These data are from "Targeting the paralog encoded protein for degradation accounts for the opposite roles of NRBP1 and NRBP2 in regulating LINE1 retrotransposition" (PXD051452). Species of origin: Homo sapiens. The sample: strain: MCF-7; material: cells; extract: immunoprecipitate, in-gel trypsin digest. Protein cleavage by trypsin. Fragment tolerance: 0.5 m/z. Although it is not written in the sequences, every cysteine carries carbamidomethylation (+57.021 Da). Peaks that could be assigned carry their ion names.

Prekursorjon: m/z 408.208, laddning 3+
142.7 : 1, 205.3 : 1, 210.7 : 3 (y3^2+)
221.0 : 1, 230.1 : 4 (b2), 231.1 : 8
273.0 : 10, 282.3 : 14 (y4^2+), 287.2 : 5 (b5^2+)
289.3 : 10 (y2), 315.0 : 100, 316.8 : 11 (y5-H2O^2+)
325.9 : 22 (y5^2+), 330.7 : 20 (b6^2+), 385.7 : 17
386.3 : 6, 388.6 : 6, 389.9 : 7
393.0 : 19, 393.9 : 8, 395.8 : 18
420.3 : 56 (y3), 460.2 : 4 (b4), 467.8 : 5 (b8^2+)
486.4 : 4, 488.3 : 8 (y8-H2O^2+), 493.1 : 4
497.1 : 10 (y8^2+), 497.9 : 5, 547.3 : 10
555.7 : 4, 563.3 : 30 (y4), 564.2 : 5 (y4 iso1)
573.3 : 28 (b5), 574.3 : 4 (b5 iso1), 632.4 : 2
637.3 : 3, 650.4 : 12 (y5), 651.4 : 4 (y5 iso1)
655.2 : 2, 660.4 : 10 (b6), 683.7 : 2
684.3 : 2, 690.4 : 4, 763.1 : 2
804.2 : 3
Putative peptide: TKTEISE[Methyl]MNR
Conf.: 90%
Molecular formula: C49H87N15O19S
Backbone bonds with an ion: 6 of 9
Species: Homo sapiens
Stretches of unproven order: T1-K2, T3-E4, N9-R10